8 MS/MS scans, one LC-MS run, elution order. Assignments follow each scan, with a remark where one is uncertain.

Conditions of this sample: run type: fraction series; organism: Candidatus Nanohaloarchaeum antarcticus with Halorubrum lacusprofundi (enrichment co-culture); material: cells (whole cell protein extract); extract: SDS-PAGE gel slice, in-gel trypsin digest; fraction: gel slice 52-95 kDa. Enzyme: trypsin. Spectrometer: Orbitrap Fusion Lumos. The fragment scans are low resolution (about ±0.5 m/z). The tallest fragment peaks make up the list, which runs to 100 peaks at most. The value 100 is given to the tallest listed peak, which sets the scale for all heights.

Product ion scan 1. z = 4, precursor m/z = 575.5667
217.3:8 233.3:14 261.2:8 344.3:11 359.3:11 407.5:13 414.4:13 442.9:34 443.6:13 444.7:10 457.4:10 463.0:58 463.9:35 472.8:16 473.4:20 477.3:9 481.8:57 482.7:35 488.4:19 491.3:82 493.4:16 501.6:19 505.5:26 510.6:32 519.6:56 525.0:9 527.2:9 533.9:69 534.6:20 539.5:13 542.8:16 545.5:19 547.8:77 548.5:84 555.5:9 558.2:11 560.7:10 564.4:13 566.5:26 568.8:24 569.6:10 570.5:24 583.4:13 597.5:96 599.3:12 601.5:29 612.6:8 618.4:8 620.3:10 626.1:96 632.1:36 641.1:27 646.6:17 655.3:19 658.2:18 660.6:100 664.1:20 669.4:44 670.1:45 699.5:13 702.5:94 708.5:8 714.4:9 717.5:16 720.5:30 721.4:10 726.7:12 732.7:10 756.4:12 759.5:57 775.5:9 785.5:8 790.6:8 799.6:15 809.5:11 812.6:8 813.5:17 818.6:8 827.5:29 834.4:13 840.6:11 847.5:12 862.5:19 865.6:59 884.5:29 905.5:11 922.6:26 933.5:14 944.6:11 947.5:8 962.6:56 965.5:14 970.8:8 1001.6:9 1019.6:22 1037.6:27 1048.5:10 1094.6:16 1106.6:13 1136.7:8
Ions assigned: y3 +LVK at 359.3 | y4 +E at 488.4 | y5 +I at 601.5 | y6 +T at 702.5 | y7 +Y at 865.6 | y8 +P at 962.6 | y8++ at 481.8 | y10 +GS at 1106.6 | y13++ +PIV at 708.5 | b6 at 813.5 | b7 +A at 884.5 | b7++ at 442.9 | b8++ +P at 491.3 | b9 +I at 1094.6 | b9++ at 547.8 | b10++ +V at 597.5 | b11++ +G at 626.1 | b12++ +S at 669.4 | b14++ +PY at 799.6 | y7-H2O at 847.5 | y8-H2O at 944.6 | b14-H2O++ at 790.6
Ranked matches:
1. LAH[Carbamidomethyl]RYDAPIVGSPYTIELVK | doubtful
2. LAHRYD[Carbamidomethyl]APIVGSPYTIELVK | doubtful
3. [Carbamidomethyl]-LAHRYDAPIVGSPYTIELVK | doubtful
Neutral mass: 2298.238 Da

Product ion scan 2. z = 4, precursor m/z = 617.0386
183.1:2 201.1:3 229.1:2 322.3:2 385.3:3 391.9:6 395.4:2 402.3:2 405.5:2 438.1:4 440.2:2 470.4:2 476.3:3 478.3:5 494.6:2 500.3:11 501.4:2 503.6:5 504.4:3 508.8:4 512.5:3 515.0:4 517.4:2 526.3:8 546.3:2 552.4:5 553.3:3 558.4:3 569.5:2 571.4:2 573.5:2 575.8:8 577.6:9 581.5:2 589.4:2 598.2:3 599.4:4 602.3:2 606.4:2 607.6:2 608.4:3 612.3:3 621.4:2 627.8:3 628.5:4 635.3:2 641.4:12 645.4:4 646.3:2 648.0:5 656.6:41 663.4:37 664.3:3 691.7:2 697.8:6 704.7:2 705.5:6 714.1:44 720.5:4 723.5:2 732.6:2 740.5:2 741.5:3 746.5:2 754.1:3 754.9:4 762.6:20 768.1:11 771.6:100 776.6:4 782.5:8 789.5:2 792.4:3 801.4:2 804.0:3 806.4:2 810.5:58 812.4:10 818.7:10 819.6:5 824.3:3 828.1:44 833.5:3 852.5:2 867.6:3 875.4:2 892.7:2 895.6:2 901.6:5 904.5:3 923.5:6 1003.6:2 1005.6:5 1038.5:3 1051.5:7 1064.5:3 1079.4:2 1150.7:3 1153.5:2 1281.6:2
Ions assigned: y3 +RFR at 478.3 | y11++ at 714.1 | y12++ +D at 771.6 | y13++ +L at 828.1 | y14++ +F at 901.6 | b3 +ERV at 385.3 | b4 +D at 500.3 | b5 +Y at 663.4 | b6 +F at 810.5 | b7 +L at 923.5 | b8 +D at 1038.5 | b14+++ at 575.8 | y12-H2O++ at 762.6 | b5-H2O at 645.4 | b6-H2O at 792.4 | b9++ or y8++ at 577.6 | y10++ or b11++ at 656.6 | b4 isotope at 501.4 | b5 isotope at 664.3
Ranked matches:
1. ERVDYFLDDGTFHEFDRFR with an M+1 precursor | confident
Calculated monoisotopic mass: 2463.1244 Da; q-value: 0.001; Neutral mass: 2464.125 Da (M+1 peak); Residues the ladder does not order: E1-V3, D9-E14, F15-D16, R17-R19

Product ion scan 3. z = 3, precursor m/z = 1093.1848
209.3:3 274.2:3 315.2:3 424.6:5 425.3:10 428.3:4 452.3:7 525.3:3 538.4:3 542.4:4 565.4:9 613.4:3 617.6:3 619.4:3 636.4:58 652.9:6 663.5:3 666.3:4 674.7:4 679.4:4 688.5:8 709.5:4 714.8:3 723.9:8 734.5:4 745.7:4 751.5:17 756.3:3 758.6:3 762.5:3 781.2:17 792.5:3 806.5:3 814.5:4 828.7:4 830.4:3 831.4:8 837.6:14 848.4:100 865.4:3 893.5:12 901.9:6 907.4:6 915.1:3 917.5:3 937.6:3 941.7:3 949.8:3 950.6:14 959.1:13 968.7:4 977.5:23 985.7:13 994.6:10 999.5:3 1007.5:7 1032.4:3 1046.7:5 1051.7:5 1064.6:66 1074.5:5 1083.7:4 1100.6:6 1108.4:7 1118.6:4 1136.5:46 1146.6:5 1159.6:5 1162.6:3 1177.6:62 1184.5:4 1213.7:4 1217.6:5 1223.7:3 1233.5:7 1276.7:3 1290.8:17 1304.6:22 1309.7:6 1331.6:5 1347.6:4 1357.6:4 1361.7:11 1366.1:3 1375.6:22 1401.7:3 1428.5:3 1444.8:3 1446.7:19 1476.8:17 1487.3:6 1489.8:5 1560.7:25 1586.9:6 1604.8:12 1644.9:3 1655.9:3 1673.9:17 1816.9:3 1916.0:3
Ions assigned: y3 +YNR at 452.3 | y4 +I at 565.4 | y5 +A at 636.4 | y6 +N[Deamidated] at 751.5 | y7 +P at 848.4 | y8 +E at 977.5 | y9 +S at 1064.6 | y10 +L at 1177.6 | y11 +I at 1290.8 | y12 +A at 1361.7 | y13 +D at 1476.8 | y14 +Q at 1604.8 | b7 at 756.3 | b8 +H at 893.5 | b10 +GG at 1007.5 | b11 +E at 1136.5 | b12 +P at 1233.5 | b13 +A at 1304.6 | b13++ at 652.9 | b14 +A at 1375.6 | b14++ at 688.5 | b15 +A at 1446.7 | b15++ at 723.9 | b16 +N at 1560.7 | b16++ at 781.2 | b17 +I at 1673.9 | b17++ at 837.6 | b19++ +QD at 959.1 | b20++ +A at 994.6 | y5-NH3 at 619.4 | y6-NH3 at 734.5 | y7-H2O at 830.4 | y7-NH3 at 831.4 | y10-H2O at 1159.6 | y14-H2O at 1586.9 | b11-H2O at 1118.6 | b14-H2O at 1357.6 | b20-H2O++ at 985.7 | a8 at 865.4 | b9 or b19-NH3++ at 950.6
Ranked matches:
1. ASAFTDYHGGEPAAANIQDAILSEPN[Deamidated]AIYNR | confident
Calculated monoisotopic mass: 3276.5323 Da; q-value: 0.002; Neutral mass: 3276.533 Da; Residues the ladder does not order: A1-Y7, Y29-R31

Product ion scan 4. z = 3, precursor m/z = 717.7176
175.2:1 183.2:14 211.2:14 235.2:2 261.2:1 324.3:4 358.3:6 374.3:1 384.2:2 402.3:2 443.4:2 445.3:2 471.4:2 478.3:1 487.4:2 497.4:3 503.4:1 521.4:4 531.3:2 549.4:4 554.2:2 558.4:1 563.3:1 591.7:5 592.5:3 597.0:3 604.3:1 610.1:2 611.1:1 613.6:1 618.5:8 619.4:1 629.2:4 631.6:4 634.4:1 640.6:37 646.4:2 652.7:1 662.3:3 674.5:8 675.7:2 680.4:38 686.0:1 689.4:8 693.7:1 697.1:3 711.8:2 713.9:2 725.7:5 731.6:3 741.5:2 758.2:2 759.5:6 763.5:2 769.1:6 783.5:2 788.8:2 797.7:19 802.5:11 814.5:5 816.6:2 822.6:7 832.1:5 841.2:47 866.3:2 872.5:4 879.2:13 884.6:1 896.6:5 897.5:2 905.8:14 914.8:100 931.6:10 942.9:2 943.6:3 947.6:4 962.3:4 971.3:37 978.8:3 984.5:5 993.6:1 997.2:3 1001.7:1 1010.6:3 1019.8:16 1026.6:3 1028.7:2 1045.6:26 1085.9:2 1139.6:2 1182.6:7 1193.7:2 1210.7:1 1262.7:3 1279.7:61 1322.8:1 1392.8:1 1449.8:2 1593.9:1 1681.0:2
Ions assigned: no ion series assigned
Ranked matches: unknown
Neutral mass: 2150.131 Da

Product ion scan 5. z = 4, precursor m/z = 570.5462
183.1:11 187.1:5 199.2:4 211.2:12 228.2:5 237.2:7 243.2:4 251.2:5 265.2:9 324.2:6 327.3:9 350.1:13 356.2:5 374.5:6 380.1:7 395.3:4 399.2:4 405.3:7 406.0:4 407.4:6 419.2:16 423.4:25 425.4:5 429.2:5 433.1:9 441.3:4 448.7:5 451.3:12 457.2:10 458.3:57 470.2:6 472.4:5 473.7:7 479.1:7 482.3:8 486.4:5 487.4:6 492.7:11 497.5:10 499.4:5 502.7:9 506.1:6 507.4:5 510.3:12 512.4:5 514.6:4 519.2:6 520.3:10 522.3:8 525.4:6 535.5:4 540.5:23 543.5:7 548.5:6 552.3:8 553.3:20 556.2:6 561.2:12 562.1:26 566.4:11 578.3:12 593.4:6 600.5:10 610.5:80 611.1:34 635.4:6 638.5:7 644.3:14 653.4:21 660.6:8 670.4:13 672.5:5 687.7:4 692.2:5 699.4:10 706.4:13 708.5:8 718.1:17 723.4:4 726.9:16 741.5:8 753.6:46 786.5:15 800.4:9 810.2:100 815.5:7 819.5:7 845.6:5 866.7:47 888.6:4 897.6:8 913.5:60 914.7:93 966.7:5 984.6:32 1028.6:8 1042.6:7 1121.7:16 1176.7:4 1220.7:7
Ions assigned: no ion series assigned
Ranked matches: none found
Neutral mass: 2278.156 Da

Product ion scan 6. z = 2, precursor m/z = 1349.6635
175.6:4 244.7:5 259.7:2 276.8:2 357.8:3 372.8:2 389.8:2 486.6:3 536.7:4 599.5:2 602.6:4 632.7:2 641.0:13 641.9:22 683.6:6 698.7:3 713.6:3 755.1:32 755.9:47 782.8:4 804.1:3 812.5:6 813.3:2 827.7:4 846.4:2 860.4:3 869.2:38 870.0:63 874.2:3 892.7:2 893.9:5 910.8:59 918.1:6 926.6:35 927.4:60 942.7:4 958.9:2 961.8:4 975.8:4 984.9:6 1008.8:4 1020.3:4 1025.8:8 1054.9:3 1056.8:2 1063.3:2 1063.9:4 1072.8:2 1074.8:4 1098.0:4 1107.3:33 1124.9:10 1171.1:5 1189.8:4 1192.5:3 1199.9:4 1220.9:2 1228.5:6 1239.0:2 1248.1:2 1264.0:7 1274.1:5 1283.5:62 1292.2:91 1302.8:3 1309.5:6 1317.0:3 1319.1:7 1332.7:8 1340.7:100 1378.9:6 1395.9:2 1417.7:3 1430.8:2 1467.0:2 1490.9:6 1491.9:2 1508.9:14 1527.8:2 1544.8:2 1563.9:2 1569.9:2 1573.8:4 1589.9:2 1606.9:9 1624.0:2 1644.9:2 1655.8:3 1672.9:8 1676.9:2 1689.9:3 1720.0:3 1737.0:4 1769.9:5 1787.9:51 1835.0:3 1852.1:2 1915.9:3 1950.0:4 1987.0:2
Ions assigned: y5 at 683.6 | y6 +V at 782.8 | y7 +Q at 910.8 | y8 +D at 1025.8 | y9 +V at 1124.9 | y11 +DR at 1395.9 | y11++ at 698.7 | y12 +L at 1508.9 | y12++ at 755.1 | y13 +D at 1624.0 | y14 +I at 1737.0 | y14++ at 869.2 | y15++ +D at 926.6 | y18++ +SAD at 1063.3 | b8 at 846.4 | b11 +DID at 1189.8 | b12 +L at 1302.8 | b13 +D at 1417.7 | b14 +R at 1573.8 | b15 +V at 1672.9 | b16 +D at 1787.9 | b17 +Q at 1915.9 | y8-NH3 at 1008.8 | y10-NH3 at 1264.0 | y11-NH3 at 1378.9 | y12-H2O at 1490.9 | y13-NH3 at 1606.9 | y14-NH3 at 1720.0 | y15-NH3 at 1835.0 | b7-H2O at 713.6 | b10-H2O at 1056.8 | b15-NH3 at 1655.8 | b16-H2O at 1769.9
Ranked matches:
1. DQLESSADDIDLDRVDQVFFITR with an M+1 precursor | fairly confident
Calculated monoisotopic mass: 2696.2930 Da; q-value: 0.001; Neutral mass: 2697.312 Da (M+1 peak); Residues the ladder does not order: D1-S5, S6-D8, F19-R23

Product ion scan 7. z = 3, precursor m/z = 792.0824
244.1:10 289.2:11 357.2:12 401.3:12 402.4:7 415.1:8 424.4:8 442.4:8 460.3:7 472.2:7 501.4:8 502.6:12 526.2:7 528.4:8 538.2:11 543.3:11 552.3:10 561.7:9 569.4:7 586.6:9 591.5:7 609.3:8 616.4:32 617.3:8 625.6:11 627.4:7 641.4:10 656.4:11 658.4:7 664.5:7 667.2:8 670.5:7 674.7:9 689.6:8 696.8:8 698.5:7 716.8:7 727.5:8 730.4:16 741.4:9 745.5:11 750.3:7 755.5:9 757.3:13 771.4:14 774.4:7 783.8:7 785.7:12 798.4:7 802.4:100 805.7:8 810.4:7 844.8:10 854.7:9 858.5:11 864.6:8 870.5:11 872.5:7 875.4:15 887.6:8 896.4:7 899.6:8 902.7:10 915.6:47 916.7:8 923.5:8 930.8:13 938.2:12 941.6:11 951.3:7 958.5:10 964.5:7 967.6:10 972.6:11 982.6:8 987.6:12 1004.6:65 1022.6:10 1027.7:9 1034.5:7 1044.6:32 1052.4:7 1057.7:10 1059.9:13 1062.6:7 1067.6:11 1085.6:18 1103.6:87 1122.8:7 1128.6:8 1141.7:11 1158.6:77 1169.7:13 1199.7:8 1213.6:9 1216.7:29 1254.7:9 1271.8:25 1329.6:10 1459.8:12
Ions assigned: y3 +AAK at 289.2 | y5 +VI at 501.4 | y6 +D at 616.4 | y7 +W at 802.4 | y8 +L at 915.6 | y9 +E at 1044.6 | y10 +N at 1158.6 | y11 +I at 1271.8 | b4 at 460.3 | b9 at 1004.6 | b10 +V at 1103.6 | b10++ at 552.3 | b11 +I at 1216.7 | b13 +NE at 1459.8 | y10-NH3 at 1141.7 | y11-NH3 at 1254.7 | y11-H2O++ at 627.4 | y14-H2O++ at 805.7 | b10-H2O at 1085.6 | b5-H2O or b10-H2O++ at 543.3 | b13++ or b7-NH3 at 730.4 | y6 isotope at 617.3 | y8 isotope at 916.7
Ranked matches:
1. MKVTTEGE[Carbamidomethyl]AVINELWDVIAAK | tentative
2. MKVTTE[Carbamidomethyl]GEAVINELWDVIAAK | doubtful
Neutral mass: 2373.225 Da

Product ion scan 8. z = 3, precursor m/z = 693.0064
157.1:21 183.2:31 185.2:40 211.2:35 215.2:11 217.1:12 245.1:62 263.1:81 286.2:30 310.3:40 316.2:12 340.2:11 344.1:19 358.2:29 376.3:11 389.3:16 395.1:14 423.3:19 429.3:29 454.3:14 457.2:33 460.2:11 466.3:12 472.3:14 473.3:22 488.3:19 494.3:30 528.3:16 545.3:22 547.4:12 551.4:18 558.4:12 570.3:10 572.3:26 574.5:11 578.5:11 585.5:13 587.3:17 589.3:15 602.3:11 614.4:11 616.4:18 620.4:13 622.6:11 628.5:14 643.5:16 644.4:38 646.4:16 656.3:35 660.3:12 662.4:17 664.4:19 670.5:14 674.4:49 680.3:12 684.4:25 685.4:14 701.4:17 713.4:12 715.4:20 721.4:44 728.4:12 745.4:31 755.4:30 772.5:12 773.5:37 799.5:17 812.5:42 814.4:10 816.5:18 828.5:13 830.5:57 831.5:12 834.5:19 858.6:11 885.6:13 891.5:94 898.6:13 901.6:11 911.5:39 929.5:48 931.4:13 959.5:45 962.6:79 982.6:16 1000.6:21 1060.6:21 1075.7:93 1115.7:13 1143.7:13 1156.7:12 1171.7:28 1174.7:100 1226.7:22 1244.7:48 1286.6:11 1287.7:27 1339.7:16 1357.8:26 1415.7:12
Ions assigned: y2 +DE at 263.1 | y3 +I at 376.3 | y5 +DE at 620.4 | b2 +AL at 185.2 | b3 +T at 286.2 | b5 +PA at 454.3 | b7 +GY at 674.4 | b8 +V at 773.5 | b9 +G at 830.5 | b10 +V at 929.5 | b11 +A at 1000.6 | b12++ +D at 558.4 | b13 +E at 1244.7 | b14 +L at 1357.8 | y3-H2O at 358.2 | y7-H2O at 814.4 | b7-H2O at 656.3 | b8-H2O at 755.4 | b10-H2O at 911.5 | b14-H2O at 1339.7 | b14-H2O++ at 670.5 | b18-H2O++ at 898.6 | a2 at 157.1 | b9 isotope at 831.5
Ranked matches:
1. ALTPAGYVGVADELVDEIDE with an M+1 precursor | confident
Calculated monoisotopic mass: 2074.9946 Da; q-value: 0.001; Neutral mass: 2075.997 Da (M+1 peak); Residues the ladder does not order: A1-L2, P4-A5, G6-Y7, D16-E17, D19-E20